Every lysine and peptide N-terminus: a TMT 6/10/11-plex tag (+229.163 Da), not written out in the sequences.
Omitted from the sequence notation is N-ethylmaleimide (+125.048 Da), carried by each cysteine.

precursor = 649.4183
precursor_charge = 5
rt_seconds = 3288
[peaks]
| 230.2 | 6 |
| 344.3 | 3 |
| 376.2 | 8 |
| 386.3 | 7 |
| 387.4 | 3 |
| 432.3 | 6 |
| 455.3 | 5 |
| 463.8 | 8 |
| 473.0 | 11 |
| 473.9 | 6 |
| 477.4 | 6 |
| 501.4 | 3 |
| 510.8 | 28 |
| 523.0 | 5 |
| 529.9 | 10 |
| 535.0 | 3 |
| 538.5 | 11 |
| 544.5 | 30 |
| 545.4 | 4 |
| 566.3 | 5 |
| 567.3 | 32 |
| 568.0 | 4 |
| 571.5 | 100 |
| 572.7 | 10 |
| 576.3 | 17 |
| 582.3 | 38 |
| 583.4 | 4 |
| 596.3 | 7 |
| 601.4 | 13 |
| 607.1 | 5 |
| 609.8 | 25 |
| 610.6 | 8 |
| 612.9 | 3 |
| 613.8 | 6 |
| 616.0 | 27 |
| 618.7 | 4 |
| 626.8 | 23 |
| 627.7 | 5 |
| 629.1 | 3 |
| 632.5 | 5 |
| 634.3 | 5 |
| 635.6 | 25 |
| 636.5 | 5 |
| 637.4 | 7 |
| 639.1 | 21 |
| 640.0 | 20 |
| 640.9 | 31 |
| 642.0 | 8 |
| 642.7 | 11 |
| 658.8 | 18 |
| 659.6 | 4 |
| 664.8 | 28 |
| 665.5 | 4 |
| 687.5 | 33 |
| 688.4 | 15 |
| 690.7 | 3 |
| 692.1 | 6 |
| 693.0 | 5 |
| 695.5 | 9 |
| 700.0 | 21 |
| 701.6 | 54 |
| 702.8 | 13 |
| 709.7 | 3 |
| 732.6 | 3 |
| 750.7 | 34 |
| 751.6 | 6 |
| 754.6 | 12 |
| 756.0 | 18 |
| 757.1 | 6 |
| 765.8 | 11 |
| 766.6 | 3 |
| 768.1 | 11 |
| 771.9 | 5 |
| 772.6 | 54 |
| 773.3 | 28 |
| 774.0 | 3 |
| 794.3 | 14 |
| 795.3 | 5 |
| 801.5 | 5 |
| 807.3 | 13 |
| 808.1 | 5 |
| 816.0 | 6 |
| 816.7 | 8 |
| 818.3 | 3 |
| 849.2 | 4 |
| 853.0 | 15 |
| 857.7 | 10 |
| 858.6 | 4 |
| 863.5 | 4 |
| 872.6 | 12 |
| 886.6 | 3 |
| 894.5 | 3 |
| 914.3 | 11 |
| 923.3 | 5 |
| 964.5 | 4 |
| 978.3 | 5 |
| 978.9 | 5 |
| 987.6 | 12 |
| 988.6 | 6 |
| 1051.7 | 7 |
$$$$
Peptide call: KFEKPVLTLTEQPKPLTK
P(correct): 99%
PTMs: only the fixed ones | Chemical formula: C138[13C]20H265N28[15N]5O37 | Precursor mass error: +4.9 ppm | Cleavages seen: 10 of 17 | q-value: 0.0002 | Species: Mus musculus
Identified fragments: {"y1+": 376.2, "y2+": 477.4, "y4+": 687.5, "y6++": 571.5, "y7++": 635.6, "y9++": 750.7, "y10++": 807.3, "y10+++": 538.5, "y11++": 857.7, "y15+++": 794.3, "b3+": 863.5, "b7++": 765.8, "b9++": 872.6, "b9+++": 582.3, "b10+++": 616.0, "b11++": 987.6, "b12+++": 701.6, "b14+++": 853.0, "y8++ or b6-H2O++": 700.0, "y12++ or b10-H2O++": 914.3, "y4+ 13C": 688.4}

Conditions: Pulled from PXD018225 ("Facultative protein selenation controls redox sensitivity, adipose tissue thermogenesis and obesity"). Sample from Mus musculus. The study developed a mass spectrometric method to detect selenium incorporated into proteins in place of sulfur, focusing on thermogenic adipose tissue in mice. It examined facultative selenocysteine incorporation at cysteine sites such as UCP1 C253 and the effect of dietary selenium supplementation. Digestion was done with trypsin. Peptides were fragmented with CID and the spectra were recorded on LTQ Orbitrap Velos. The fragment scans are low resolution (about ±0.5 m/z).